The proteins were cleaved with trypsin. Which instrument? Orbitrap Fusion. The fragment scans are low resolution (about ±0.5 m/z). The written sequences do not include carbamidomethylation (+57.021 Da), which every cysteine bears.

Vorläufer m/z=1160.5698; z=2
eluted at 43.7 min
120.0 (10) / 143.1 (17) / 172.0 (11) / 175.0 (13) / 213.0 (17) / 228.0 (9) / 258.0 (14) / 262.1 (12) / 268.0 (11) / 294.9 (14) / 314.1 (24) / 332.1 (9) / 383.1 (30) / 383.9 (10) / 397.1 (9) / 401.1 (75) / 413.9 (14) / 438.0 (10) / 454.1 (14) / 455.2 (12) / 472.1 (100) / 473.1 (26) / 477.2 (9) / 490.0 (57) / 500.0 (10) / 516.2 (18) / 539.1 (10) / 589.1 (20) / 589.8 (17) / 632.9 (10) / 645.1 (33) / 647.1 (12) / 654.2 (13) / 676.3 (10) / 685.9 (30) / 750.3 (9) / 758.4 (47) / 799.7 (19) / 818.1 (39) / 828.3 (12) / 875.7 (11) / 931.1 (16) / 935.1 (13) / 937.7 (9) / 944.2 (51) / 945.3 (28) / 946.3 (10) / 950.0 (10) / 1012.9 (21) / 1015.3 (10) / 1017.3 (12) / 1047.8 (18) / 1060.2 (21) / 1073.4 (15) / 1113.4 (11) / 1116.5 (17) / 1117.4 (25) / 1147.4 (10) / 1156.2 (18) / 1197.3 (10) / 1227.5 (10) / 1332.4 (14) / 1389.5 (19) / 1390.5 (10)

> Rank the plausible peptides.
1. [Acetyl]-TSTSAVDGGLGSETAWLEDLLR, probability 0.99

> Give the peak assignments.
y1 175.0
b3-H2O 314.1
b3 332.1
y3-H2O 383.1
y3 401.1
b5-H2O 472.1
b5-H2O isotope 473.1
b5 490.0
y4 516.2
b6 589.1
y5 645.1
y6 758.4
b9 818.1
b10 931.1
y7 944.2
y7 isotope 945.3
y8 1015.3
y9 1116.5
y10-H2O 1227.5
y11 1332.4
y12 1389.5
y12 isotope 1390.5

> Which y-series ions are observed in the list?
y1, y3, y4, y5, y6, y7, y8, y9, y11 and y12.

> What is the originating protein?
Activated Cdc42 kinase Ack (Ack, Q9VZI2, Drosophila melanogaster), residues 2 to 23.

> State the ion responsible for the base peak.
The ion observed at m/z 472.1 is b5-H2O. It represents the first 5 residues (TSTSA), charge 1+ after loss of water.

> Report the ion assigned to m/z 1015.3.
The m/z 1015.3 peak is y8, meaning the last 8 residues (AWLEDLLR), charge 1+.